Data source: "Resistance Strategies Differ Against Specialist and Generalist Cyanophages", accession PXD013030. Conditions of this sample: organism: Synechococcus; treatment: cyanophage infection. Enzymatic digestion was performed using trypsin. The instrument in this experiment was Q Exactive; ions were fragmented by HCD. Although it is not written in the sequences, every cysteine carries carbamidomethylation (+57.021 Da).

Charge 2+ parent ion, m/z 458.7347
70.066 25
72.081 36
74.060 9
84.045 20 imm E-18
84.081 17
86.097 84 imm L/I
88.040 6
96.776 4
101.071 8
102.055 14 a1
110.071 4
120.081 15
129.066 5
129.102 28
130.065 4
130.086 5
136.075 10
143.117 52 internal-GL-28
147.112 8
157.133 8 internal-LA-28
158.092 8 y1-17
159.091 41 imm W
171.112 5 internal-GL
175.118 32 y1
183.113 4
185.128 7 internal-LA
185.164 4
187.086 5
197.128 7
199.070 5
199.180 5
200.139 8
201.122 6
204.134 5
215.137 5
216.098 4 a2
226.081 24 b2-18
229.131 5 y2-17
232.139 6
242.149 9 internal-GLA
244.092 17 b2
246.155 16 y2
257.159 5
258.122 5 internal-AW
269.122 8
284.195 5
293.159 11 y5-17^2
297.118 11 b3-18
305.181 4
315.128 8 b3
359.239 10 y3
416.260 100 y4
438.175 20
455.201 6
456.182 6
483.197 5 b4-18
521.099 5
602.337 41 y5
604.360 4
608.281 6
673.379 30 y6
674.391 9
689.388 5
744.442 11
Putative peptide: ENAWGLAR
Match confidence: firm, 99%
Theoretical neutral mass: 915.4563 Da
Error: -1.5 ppm
Bond coverage: 6 of 7
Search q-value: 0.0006
Observed mass: 915.455 Da
Stretches of unproven order: E1-N2